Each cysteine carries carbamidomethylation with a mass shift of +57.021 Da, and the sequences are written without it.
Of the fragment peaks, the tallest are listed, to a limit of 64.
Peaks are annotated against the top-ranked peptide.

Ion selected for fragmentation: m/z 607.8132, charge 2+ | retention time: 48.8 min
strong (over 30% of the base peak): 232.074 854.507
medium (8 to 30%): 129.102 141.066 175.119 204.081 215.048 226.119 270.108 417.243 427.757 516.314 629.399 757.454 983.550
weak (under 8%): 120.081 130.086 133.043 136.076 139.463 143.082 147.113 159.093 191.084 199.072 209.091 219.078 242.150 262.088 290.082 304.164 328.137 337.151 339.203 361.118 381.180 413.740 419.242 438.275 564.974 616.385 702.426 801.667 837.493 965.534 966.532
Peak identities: y1 at 175.119 | y2 at 304.164 | y3 at 417.243 | y4 at 516.314 | y5 at 629.399 | y6 at 757.454 | y7 at 854.507 | y7^2 at 427.757 | y8 at 983.550 | b2 at 232.074 | b3 at 361.118 | y7-NH3 at 837.493 | y7-NH3^2 at 419.242 | y8-H2O at 965.534 | y8-NH3 at 966.532 | a2 at 204.081 | int(PQ) at 226.119 | int(QL) at 242.150 | int(CE-CO) at 262.088 | int(CE) at 290.082 | int(PQL) at 339.203 | Imm-C(cam) at 133.043
ID: ACEPQLVLER [0.99]
Calculated monoisotopic mass: 1213.6125 Da
Share of listed intensity explained: 72%
Bonds covered: 8 of 9
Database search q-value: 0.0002
Neutral mass: 1213.612 Da

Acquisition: Cleavage enzyme: trypsin. Data were collected on Q Exactive HF.